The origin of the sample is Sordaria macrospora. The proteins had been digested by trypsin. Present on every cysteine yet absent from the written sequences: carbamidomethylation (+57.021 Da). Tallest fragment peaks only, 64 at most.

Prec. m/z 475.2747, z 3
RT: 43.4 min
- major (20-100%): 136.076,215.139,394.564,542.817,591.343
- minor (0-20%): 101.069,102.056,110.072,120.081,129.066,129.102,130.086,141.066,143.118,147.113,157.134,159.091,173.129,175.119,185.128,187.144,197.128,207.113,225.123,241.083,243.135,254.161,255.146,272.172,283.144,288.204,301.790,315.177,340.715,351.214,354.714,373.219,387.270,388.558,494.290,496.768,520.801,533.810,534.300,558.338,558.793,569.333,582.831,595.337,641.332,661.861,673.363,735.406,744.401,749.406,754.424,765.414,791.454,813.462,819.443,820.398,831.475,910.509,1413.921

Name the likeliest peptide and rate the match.
ELPPRPFLTTPR
Certainty: secure, 99%

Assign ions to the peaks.
ion	m/z
y10(2+)	591.34
y9(2+)	542.82
a2	215.14
y10(3+)	394.56
y7	831.48
immonium F	120.08
y1	175.12
y8(2+)	494.29
b6-17	673.36
y2-18	254.16
y10-17(2+)	582.83
y2-17	255.15
b2	243.14
internal-PPR	351.21
y2	272.17
a1	102.06
b2-18	225.12
internal-PPRPF	595.34
y3	373.22
y7-18	813.46
y9-18(2+)	533.81
y9-17(2+)	534.30